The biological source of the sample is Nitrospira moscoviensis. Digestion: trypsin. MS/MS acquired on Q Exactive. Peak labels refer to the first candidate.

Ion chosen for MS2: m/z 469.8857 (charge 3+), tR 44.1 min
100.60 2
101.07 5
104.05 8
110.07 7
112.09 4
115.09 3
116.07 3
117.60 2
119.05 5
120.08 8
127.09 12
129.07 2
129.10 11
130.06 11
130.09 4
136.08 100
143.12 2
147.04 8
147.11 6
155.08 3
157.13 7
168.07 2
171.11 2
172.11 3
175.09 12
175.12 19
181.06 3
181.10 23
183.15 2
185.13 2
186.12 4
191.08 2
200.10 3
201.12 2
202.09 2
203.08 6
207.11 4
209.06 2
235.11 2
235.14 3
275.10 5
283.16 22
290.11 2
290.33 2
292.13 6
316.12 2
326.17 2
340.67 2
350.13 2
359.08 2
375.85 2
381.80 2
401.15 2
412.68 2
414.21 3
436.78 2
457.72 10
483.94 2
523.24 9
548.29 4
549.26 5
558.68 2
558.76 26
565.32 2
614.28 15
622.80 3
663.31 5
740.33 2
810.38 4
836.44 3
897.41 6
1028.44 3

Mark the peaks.
  101.07 imm(Q)
  104.05 imm(M)
  112.09 imm(R-NH3)
  120.08 imm(F)
  136.08 imm(Y)
  172.11 internal QA-CO
  175.09 internal AM-CO
  175.12 y1
  200.10 internal QA
  203.08 internal AM
  207.11 internal SF-CO
  235.11 internal SF
  275.10 b2-NH3
  283.16 y4 2+
  290.11 internal AMS
  292.13 b2
  340.67 y5 2+
  350.13 internal SFD
  414.21 y6 2+
  457.72 y7 2+
  523.24 y8 2+
  548.29 y4-NH3
  558.76 y9 2+
  565.32 y4
  614.28 y10-NH3 2+
  622.80 y10 2+
  663.31 y5-NH3

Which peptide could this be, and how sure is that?
  YQAMSFDAYRR	confident, 99%